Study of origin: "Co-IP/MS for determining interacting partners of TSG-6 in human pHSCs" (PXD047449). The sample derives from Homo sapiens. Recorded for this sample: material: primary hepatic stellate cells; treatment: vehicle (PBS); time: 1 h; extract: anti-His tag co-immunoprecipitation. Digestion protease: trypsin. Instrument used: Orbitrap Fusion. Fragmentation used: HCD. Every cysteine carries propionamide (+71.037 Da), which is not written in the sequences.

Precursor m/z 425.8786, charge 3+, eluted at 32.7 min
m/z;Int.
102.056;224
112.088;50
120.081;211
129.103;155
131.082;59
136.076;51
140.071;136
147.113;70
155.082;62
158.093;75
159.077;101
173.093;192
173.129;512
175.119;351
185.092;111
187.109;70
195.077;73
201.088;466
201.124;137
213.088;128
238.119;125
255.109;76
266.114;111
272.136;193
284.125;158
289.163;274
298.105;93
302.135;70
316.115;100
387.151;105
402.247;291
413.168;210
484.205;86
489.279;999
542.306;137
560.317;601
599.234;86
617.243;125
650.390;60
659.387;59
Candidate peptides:
1. ETAEADVASLNR | almost certain, 99%
Chemical formula: C51H86N16O22
Calculated monoisotopic mass: 1274.6103 Da
Explained intensity: 83%
Bonds covered: 7 of 11
Observed mass: 1274.614 Da
Stretches of unproven order: E1-A3, E4-D6
Peak labels:
a(1): 102.06
imm(R-NH3): 112.09
AS-CO internal: 131.08
TA-H2O internal: 155.08
y(1)-NH3: 158.09
AS internal: 159.08
TA internal: 173.09
SL-CO internal: 173.13
y(1): 175.12
AE internal: 201.09
SL internal: 201.12
b(2)-H2O: 213.09
y(2)-NH3: 272.14
b(3)-H2O: 284.13
y(2): 289.16
EAD-H2O internal: 298.11
b(3): 302.14
EAD internal: 316.12
AEAD internal: 387.15
y(3): 402.25
b(4)-H2O: 413.17
b(5)-H2O: 484.21
y(4): 489.28
y(5)-H2O: 542.31
y(5): 560.32
b(6)-H2O: 599.23
b(6): 617.24
y(6): 659.39